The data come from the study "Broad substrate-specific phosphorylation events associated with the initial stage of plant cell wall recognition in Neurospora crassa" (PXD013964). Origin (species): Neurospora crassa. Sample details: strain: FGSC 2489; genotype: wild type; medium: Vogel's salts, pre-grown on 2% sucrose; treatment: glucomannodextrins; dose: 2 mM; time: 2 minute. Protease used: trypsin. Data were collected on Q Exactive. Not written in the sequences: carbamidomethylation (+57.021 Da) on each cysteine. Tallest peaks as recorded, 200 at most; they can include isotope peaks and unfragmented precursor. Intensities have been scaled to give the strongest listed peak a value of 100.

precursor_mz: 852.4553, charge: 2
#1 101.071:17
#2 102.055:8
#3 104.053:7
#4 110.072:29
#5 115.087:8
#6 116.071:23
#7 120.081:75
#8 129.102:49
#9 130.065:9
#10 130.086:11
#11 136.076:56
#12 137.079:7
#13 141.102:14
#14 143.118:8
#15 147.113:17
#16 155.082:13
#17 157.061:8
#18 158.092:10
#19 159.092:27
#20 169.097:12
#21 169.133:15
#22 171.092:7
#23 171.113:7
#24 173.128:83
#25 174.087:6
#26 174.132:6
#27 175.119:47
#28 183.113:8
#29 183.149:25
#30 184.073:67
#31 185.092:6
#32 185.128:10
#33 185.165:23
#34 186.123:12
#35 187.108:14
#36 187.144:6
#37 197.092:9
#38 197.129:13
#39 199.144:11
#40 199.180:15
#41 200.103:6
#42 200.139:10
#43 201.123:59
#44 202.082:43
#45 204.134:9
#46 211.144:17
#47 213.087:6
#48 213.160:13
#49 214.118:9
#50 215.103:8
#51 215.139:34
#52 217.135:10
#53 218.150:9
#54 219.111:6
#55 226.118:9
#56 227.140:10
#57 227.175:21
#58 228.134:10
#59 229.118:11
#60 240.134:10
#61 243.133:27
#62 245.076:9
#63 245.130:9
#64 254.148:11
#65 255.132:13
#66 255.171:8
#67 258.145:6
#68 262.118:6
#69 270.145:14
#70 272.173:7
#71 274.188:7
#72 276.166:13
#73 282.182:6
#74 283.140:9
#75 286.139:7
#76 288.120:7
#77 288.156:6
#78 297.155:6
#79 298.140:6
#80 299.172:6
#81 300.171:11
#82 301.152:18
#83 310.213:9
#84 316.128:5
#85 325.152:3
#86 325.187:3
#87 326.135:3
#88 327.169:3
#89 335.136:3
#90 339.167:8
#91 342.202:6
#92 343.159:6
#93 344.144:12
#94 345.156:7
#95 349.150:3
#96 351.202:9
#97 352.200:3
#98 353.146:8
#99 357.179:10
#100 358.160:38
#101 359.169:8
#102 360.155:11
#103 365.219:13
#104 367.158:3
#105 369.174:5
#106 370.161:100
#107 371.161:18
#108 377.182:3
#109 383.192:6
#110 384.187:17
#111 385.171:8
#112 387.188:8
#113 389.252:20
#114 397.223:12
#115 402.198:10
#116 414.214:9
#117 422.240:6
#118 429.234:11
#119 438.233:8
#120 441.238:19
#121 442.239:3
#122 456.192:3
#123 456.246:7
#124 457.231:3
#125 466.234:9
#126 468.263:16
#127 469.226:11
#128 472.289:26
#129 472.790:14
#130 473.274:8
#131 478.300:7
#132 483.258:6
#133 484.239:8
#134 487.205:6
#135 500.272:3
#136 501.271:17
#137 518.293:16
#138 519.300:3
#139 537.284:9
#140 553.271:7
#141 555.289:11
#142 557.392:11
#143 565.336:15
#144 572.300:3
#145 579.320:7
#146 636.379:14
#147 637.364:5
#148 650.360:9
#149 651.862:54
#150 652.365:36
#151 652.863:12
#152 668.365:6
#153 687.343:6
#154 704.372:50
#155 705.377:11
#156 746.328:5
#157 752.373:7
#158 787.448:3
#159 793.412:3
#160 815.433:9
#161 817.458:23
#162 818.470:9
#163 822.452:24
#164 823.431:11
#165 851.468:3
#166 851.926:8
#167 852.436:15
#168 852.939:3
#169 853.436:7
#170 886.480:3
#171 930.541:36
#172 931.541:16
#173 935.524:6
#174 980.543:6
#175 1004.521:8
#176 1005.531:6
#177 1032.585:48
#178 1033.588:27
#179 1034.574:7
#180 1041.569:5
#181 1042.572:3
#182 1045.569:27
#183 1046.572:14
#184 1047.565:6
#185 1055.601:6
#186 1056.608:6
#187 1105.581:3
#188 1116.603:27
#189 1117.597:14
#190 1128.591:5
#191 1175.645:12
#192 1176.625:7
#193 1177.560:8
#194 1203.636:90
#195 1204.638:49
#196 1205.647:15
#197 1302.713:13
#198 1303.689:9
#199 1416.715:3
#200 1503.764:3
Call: SLSNVSADLIWEITR
Probability: 99%
Share of listed intensity explained: 34%; Bond coverage: 13 of 14; Source protein: Ribosomal eL28/Mak16 domain-containing protein (NCU06210, Q7SBB3); Location: 2-16; Organism: Neurospora crassa; Measured neutral mass: 1702.896 Da
Assignments: 175.119 is y1 | 276.166 is y2 | 389.252 is y3 | 518.293 is y4 | 704.372 is y5 | 817.458 is y6 | 930.541 is y7 | 1045.569 is y8 | 1116.603 is y9 | 1203.636 is y10 | 1302.713 is y11 | 651.862 is y11 2+ | 201.123 is b2 | 288.156 is b3 | 402.198 is b4 | 501.271 is b5 | 158.092 is y1-NH3 | 687.343 is y5-NH3 | 183.113 is b2-H2O | 270.145 is b3-H2O | 384.187 is b4-H2O | 385.171 is b4-NH3 | 483.258 is b5-H2O | 484.239 is b5-NH3 | 173.128 is a2 | 473.274 is a5 | 240.134 is internal-VSA-H2O | 258.145 is internal-VSA | 283.140 is internal-SNV-H2O | 301.152 is internal-SNV | 342.202 is internal-DLI | 387.188 is internal-SADL | 102.055 is imm E | 159.092 is imm W | 174.132 is a2 iso1 | 519.300 is y4 iso1 | 652.365 is y11 2+ iso1 | 652.863 is y11 2+ iso2 | 705.377 is y5 iso1 | 931.541 is y7 iso1 | 1046.572 is y8 iso1 | 1117.597 is y9 iso1 | 1204.638 is y10 iso1 | 1205.647 is y10 iso2